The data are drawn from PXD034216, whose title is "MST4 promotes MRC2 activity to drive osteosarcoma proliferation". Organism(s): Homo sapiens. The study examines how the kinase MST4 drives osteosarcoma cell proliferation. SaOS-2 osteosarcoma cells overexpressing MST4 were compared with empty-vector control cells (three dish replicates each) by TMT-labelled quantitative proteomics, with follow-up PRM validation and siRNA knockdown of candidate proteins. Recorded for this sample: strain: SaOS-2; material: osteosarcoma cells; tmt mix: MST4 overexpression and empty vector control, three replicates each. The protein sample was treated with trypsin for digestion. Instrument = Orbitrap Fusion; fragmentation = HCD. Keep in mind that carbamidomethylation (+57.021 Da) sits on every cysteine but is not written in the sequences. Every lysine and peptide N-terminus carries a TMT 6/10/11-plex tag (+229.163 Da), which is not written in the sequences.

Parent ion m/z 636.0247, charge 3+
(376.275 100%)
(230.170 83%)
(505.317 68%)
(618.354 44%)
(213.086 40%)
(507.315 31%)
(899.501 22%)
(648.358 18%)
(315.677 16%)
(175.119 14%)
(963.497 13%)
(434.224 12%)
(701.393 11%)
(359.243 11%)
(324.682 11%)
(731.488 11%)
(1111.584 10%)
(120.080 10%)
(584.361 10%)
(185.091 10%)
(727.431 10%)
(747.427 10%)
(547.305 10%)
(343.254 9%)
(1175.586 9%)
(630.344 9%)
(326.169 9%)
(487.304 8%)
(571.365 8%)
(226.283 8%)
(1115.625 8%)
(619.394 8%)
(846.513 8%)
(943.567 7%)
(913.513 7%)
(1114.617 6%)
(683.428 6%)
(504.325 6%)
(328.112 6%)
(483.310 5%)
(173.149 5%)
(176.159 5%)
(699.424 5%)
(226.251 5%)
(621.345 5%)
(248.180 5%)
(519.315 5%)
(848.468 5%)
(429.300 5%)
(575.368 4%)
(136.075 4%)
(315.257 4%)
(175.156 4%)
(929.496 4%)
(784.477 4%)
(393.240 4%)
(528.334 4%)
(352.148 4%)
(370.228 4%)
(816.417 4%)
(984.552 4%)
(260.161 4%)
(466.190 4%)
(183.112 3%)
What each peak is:
y1 376.275
whole tag 230.170
y2 505.317
b7-CH4SO 899.501
b4 648.358
b7 963.497
b2 434.224
y1-NH3 359.243
y4 731.488
b9-CH4SO 1111.584
b4-CH4SO 584.361
b5 747.427
b3 547.305
b9 1175.586
precursor-NH3^3 630.344
int(PDL) 326.169
y2-H2O 487.304
y5 846.513
y6 943.567
b5-CH4SO 683.428
int(DPD) 328.112
b3-CH4SO 483.310
y9-NH3^2 621.345
a3 519.315
b6 848.468
b6-CH4SO 784.477
b2-CH4SO 370.228
Likeliest peptide: GM[+15.9949]ITVTDPDLIEK
Estimated probability: 99%
Not ruled out: none in contention
Modifications: oxidation on M2; Error: -0.6 ppm; Backbone bonds with an ion: 10 of 12; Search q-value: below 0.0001; Species: Homo sapiens; Stretches of unproven order: G1-M2